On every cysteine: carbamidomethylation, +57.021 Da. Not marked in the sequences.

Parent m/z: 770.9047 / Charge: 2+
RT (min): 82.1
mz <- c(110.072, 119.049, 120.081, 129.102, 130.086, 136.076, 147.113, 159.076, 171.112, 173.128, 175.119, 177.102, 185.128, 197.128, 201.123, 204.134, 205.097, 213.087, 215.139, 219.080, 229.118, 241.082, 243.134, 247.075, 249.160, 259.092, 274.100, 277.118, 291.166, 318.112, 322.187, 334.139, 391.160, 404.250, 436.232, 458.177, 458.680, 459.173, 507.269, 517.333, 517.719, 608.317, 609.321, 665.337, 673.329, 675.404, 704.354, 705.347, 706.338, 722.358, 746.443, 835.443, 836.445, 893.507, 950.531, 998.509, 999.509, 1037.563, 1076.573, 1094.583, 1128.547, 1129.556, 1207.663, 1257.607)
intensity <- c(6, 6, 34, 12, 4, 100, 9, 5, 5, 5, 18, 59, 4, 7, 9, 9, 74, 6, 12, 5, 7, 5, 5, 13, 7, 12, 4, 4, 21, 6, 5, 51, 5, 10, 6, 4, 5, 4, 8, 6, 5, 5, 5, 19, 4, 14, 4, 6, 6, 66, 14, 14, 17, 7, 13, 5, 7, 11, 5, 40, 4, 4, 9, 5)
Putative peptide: GFEIGSGFAGTLLSGK
Assignment confidence: near certain, 99%
Mods: none
Elemental formula: C70H109N17O22
Theoretical neutral mass: 1539.7933 Da
Precursor error: +1.0 ppm
Bonds covered: 13 of 15
Organism: Ectocarpus siliculosus
Ions assigned:
120.081 immonium F
129.102 y1-H2O
130.086 y1-NH3
147.113 y1
159.076 GT internal
171.112 IG internal
173.128 LS-CO internal
177.102 a2
197.128 TL-H2O internal
201.123 LS internal
204.134 y2
205.097 b2
215.139 TL internal
243.134 EI internal
277.118 FE internal
291.166 y3
334.139 b3
404.250 y4
517.333 y5
675.404 y7
746.443 y8
893.507 y9
950.531 y10
1037.563 y11
1076.573 y12-H2O
1094.583 y12
1207.663 y13
Looks chimeric with: MDASDASATTVEEYLGGTANFR [z=3] - y1 175.119, b2 247.075, b3 318.112, y2 322.187, y3 436.232, y4 507.269, y5 608.317, y6 665.337, y7 722.358, y8 835.443, y9 998.509

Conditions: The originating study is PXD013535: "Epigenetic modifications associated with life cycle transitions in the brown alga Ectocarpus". The sample material stems from Ectocarpus siliculosus. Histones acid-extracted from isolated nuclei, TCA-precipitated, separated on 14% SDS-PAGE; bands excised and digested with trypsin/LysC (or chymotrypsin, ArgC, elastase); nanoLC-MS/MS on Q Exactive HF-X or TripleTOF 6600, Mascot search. The proteins underwent trypsin digestion. Precursors were fragmented using HCD; instrument: Q Exactive HF-X.